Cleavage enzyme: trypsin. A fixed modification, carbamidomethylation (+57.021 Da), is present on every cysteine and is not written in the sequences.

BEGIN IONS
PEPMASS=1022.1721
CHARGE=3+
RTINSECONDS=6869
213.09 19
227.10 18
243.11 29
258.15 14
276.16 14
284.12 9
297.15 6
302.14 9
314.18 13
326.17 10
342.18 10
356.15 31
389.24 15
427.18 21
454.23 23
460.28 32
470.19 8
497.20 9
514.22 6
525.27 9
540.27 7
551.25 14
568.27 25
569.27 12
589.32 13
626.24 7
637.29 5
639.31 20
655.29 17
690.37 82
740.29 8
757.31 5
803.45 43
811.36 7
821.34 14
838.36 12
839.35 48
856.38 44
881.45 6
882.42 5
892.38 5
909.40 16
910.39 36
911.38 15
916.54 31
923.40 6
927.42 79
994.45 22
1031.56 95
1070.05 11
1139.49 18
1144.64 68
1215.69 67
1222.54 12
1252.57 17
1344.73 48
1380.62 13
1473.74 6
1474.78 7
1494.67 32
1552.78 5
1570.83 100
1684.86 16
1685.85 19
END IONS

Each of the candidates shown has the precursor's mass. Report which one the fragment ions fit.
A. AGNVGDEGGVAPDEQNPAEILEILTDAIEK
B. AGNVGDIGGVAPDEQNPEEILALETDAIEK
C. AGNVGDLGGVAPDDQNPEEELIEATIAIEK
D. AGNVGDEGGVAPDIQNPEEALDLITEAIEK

AGNVGDEGGVAPDIQNPEEALDLITEAIEK, choice D.

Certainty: firm, 99%
Annotation:
213.09	internal-PD
227.10	internal-PE
243.11	b3
258.15	y2-H2O
276.16	y2
284.12	internal-APD
302.14	internal-TEA
314.18	a4
326.17	internal-PDI
342.18	b4
356.15	internal-PEE
389.24	y3
427.18	internal-PEEA
454.23	internal-PDIQ
460.28	y4
470.19	internal-NPEE
497.20	b6-NH3
514.22	b6
540.27	internal-PEEAL
568.27	internal-PDIQN
589.32	y5
626.24	b7-NH3
655.29	internal-PEEALD
690.37	y6
740.29	b9-NH3
757.31	b9
803.45	y7
838.36	b10-H2O
839.35	b10-NH3
856.38	b10
909.40	b11-H2O
910.39	b11-NH3
916.54	y8
927.42	b11
1031.56	y9
1139.49	b13
1144.64	y10
1215.69	y11
1252.57	b14
1344.73	y12
1380.62	b15
1494.67	b16
1552.78	y14-H2O
1570.83	y14
1684.86	y15